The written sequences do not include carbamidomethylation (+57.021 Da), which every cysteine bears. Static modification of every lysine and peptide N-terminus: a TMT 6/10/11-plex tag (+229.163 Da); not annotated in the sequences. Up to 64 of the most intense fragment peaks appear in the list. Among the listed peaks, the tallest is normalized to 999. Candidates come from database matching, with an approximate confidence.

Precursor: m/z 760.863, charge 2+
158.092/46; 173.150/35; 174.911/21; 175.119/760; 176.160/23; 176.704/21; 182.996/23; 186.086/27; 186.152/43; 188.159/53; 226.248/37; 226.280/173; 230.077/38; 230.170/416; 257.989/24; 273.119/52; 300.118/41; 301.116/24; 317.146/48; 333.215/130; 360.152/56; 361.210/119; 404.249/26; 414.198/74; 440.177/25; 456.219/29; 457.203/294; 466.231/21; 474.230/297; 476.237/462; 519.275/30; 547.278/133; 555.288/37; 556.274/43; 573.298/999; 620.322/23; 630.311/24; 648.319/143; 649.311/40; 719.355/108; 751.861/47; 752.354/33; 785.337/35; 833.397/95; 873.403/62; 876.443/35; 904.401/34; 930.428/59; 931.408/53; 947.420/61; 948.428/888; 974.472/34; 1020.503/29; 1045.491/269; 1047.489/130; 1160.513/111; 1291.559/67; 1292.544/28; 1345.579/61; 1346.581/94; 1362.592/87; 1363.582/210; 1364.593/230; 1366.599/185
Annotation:
y1	175.12
y4	474.23
y5	573.30
y8	873.40
y10	1045.49
y11	1160.51
b1	361.21
b2	476.24
b3	547.28
b4	648.32
b5	719.36
b6	833.40
b7	948.43
b8	1047.49
y1-17	158.09
y2-17	273.12
y3-17	360.15
y4-18	456.22
y4-17	457.20
y5-18	555.29
y5-17	556.27
y7-17	785.34
b4-18	630.31
b7-18	930.43
b7-17	931.41
a1	333.22
a3	519.28
a4	620.32
precursor-18^2	751.86
precursor-17^2	752.35
int AN	186.09
int ND	230.08
int PSD	300.12
int AND	301.12
intact tag	230.17
ID: MDATANDVPSDR, 0.99
Calculated mass: 1519.7140 Da; Share of listed intensity explained: 77%; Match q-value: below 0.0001; Species: Homo sapiens; Order not shown by the fragments: P9-D11

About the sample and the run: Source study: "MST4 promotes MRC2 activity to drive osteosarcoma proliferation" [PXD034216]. The biological material was derived from Homo sapiens. The sample: strain: SaOS-2; material: osteosarcoma cells; tmt mix: MST4 overexpression and empty vector control, three replicates each. The proteins had been digested by trypsin. Spectra from Orbitrap Fusion, fragmentation method HCD.